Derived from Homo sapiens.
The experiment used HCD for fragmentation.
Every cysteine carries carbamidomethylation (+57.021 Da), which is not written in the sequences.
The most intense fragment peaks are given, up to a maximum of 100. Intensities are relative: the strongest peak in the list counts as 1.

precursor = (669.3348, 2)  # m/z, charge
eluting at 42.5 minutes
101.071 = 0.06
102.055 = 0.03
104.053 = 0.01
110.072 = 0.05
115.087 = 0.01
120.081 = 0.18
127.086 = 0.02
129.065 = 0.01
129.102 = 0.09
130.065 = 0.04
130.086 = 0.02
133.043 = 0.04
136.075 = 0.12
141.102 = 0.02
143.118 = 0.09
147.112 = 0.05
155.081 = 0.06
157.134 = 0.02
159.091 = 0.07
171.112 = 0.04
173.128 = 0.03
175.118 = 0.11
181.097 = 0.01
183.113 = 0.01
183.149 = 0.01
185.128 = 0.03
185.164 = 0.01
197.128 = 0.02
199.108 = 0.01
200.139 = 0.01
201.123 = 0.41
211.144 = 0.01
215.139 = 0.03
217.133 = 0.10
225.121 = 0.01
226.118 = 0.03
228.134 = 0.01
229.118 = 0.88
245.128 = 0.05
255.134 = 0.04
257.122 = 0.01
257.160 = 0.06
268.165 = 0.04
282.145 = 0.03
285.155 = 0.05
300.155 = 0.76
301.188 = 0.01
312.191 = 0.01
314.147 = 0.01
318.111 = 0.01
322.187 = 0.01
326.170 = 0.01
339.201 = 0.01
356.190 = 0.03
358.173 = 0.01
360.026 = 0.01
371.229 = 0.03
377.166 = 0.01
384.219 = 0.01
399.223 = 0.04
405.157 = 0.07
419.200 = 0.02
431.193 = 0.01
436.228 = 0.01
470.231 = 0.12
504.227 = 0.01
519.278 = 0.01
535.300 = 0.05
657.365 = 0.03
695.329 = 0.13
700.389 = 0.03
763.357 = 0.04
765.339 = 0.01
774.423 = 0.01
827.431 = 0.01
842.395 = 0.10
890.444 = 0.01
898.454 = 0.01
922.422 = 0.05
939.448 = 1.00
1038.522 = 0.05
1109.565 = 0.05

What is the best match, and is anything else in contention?
DLAVPFCVNFR
P(correct): 99%

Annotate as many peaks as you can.
175.118 = y1 +R; 322.187 = y2 +F; 436.228 = y3 +N; 535.300 = y4 +V; 695.329 = y5 +C; 842.395 = y6 +F; 939.448 = y7 +P; 470.231 = y7++; 1038.522 = y8 +V; 229.118 = b2 +DL; 300.155 = b3 +A; 399.223 = b4 +V; 419.200 = y3-NH3; 922.422 = y7-NH3; 282.145 = b3-H2O; 201.123 = a2; 371.229 = a4; 143.118 = internal-AV-CO; 157.134 = internal-LA-CO; 171.112 = internal-AV; 185.128 = internal-LA; 197.128 = internal-VP; 217.133 = internal-PF-CO; 245.128 = internal-PF; 268.165 = internal-AVP; 405.157 = internal-PFC; 504.227 = internal-VPFC; 765.339 = internal-PFCVNF; 120.081 = immonium F; 133.043 = immonium C(cam)

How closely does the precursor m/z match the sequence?
By calculation the m/z is 669.3372, which means an error of -3.5 ppm.

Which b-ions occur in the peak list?
b2, b3 and b4.

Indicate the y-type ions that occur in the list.
y1, y2, y3, y4, y5, y6, y7 and y8.